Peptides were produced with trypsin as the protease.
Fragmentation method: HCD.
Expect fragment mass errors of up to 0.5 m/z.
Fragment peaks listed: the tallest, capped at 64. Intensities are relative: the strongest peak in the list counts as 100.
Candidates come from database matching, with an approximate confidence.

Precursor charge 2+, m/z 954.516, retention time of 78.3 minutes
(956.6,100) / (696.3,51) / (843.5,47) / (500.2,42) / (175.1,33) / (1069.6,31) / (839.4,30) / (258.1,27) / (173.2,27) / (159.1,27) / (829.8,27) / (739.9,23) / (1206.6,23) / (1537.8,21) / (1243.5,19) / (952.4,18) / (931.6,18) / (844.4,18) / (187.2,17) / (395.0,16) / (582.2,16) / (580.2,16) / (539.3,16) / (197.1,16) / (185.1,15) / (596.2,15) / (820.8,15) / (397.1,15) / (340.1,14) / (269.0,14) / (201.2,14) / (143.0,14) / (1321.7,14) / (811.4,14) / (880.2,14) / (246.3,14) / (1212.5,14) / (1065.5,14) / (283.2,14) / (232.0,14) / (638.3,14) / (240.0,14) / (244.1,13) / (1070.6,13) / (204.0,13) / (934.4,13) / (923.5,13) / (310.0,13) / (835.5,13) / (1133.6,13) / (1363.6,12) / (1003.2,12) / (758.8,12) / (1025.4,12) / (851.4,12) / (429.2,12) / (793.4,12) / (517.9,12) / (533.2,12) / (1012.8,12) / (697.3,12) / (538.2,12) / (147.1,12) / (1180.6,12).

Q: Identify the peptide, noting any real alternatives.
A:
  SLGLTDDHIIFPVPIDR (confidence 99%)

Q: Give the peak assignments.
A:
- a2, 173.2
- y1, 175.1
- b2, 201.2
- b3-H2O, 240.0
- b3, 258.1
- y4, 500.2
- y6, 696.3
- y6+i, 697.3
- a8, 811.4
- b8, 839.4
- y7, 843.5
- y7+i, 844.4
- b9-H2O, 934.4
- b9, 952.4
- y8, 956.6
- b10, 1065.5
- y9, 1069.6
- y9+i, 1070.6
- y10, 1206.6
- b11, 1212.5
- y11, 1321.7
- y13, 1537.8

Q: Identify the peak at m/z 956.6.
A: That's y8 at m/z 956.6, in other words the last 8 residues (IFPVPIDR), charge 1+.

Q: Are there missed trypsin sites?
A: Zero missed sites.

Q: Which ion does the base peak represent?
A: At m/z 956.6 the ion is y8, which denotes the last 8 residues (IFPVPIDR), charge 1+.